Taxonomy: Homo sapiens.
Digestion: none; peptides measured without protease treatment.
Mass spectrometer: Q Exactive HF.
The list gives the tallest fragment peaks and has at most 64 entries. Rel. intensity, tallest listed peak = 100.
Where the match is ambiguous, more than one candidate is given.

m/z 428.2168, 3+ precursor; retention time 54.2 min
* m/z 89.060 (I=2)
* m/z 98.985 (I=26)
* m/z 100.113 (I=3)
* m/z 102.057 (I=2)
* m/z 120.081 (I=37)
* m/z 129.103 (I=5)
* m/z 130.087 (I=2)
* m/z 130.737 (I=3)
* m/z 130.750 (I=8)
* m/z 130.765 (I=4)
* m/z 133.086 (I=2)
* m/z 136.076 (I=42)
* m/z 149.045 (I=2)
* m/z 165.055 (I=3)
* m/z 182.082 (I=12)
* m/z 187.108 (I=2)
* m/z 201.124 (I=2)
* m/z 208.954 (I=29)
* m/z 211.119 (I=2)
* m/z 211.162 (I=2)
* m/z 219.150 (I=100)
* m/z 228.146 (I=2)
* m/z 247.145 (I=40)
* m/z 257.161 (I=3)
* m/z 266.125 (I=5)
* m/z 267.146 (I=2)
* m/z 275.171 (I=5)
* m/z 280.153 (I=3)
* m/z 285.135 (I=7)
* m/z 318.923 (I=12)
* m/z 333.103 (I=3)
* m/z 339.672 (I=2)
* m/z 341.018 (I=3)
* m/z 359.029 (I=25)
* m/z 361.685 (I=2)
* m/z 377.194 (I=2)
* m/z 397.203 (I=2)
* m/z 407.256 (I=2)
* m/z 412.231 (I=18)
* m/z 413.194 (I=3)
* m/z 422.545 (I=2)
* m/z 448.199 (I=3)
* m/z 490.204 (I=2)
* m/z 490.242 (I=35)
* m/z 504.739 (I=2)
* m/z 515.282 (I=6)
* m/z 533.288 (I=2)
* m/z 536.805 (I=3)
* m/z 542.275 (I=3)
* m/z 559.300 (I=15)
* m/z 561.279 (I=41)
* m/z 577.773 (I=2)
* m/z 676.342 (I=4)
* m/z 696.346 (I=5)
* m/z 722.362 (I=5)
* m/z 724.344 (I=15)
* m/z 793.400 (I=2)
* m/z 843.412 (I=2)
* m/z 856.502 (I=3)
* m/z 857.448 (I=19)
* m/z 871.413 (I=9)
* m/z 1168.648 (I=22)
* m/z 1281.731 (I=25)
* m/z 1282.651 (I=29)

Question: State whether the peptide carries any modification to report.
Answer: Modifications to report: none.

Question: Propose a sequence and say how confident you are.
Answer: ARFDAYFHQK
Match probability: 0.99

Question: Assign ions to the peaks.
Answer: y2 +QK (275.171) | y3 +H (412.231) | y4 +F (559.300) | y4++ (280.153) | y5 +Y (722.362) | y5++ (361.685) | y6 +A (793.400) | y6++ (397.203) | b2 +AR (228.146) | b4 +FD (490.242) | b5 +A (561.279) | b6 +Y (724.344) | b7 +F (871.413) | b8++ +H (504.739) | y1-H2O (129.103) | y1-NH3 (130.087) | y2-H2O (257.161) | y4-NH3 (542.275) | b2-NH3 (211.119) | a5 (533.288) | a6 (696.346) | a7 (843.412) | parent-NH3+++ (422.545) | int(FHQ) (413.194) | int(YFH) (448.199) | immonium F (120.081) | immonium Y (136.076)

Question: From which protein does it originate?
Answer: Choline kinase alpha (CHKA, P35790), residues 443 to 452.

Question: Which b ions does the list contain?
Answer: b2, b4, b5, b6, b7 and b8.

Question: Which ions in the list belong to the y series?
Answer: y2, y3, y4, y5 and y6.

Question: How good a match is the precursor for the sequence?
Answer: Compared with the calculated m/z (428.2158), the error amounts to +2.4 ppm.